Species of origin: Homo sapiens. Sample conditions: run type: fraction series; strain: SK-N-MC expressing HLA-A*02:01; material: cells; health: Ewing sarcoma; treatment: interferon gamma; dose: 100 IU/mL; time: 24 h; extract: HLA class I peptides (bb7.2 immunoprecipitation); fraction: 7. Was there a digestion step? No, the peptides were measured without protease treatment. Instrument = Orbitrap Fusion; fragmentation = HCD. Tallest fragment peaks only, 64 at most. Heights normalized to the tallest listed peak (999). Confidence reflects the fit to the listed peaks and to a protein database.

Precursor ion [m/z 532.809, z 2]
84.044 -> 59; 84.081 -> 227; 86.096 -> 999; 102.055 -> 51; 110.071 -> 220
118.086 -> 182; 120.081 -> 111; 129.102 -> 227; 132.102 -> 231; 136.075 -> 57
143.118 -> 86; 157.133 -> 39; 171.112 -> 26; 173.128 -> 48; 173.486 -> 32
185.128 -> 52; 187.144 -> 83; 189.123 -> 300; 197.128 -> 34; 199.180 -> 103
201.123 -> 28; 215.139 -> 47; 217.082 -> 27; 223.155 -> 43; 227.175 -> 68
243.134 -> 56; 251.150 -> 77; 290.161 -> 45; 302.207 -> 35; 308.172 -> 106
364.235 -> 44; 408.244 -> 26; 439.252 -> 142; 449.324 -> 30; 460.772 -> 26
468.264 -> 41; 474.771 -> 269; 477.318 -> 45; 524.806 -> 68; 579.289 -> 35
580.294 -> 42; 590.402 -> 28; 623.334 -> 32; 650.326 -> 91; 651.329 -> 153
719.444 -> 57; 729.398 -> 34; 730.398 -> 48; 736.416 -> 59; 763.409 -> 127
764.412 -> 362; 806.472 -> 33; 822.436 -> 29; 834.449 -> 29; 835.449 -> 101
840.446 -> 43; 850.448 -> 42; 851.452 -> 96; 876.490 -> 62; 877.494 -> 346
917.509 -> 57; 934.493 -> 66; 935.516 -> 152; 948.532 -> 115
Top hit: GLHVGDAILAV
Confidence: high
Modifications: none | Chemical formula: C48H81N13O14 | Share of listed intensity explained: 35% | Bonds covered: 7 of 10 | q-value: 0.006 | Protein: Golgi-associated PDZ and coiled-coil motif-containing protein (GOPC, Q9HD26) | Residues: 329-339 | Taxon: Homo sapiens | Neutral mass: 1063.603 Da
Fragment annotation: L/I immonium at 86.10, y2 at 189.12, H immonium at 110.07, y1 at 118.09, b8 at 763.41, b3 at 308.17, b7 at 650.33, a2 at 143.12, b9 at 876.49, b3-18 at 290.16, y3 at 302.21, b6 at 579.29, b2 at 171.11